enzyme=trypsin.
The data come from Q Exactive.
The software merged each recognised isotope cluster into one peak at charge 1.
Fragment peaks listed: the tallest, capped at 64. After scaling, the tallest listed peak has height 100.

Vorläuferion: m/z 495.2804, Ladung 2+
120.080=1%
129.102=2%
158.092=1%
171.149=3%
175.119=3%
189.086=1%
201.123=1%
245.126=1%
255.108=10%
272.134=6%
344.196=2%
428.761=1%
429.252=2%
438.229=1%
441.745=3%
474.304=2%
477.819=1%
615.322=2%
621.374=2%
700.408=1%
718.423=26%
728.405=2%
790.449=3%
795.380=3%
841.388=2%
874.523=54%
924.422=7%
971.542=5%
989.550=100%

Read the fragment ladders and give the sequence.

Precursor m/z 495.2804 at 2+ works out to 988.546 Da neutral mass.

Beginning at water plus a proton (19.018), read the y ions from the C-terminus:
y1 175.119: +156.101 = R
y? 474.304: +299.185 = a gap, left open
y? 621.374: +147.070 = F
y? 718.423: +97.049 = P
y? 874.523: +156.100 = R
What remains between the final y ion and the whole peptide (MH+)? 115.03 = D

The b ions, taken from the N-terminus, build up from a proton (1.007):
b2 272.134: +271.127 = possibly D + R
b? 615.322: +343.188 = a gap, left open
b? 728.405: +113.083 = L/I
From the last b ion to the whole peptide (MH+ - H2O): 243.14 = possibly D + K, or R + S

b 615.322 plus y 474.304 differs from the neutral mass plus two protons by 99.07 = V
b 728.405 plus y 175.119 differs from the neutral mass plus two protons by 87.04 = S

The sequence assigned to this spectrum is DRPFVLSR, and its computed mass is 988.545 Da. The steps do not tell L from I, so the letters chosen there are not shown by the ladders.

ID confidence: 0.99
Peak labels:
120.08 → Imm-F
158.09 → y1-NH3
175.12 → y1
201.12 → int(LS)
245.13 → y2-NH3
255.11 → b2-NH3
272.13 → b2
344.20 → int(PFV)
428.76 → y7-H2O++
429.25 → y7-NH3++
474.30 → y4
615.32 → b5
621.37 → y5
700.41 → y6-H2O
718.42 → y6
728.41 → b6
874.52 → y7
989.55 → p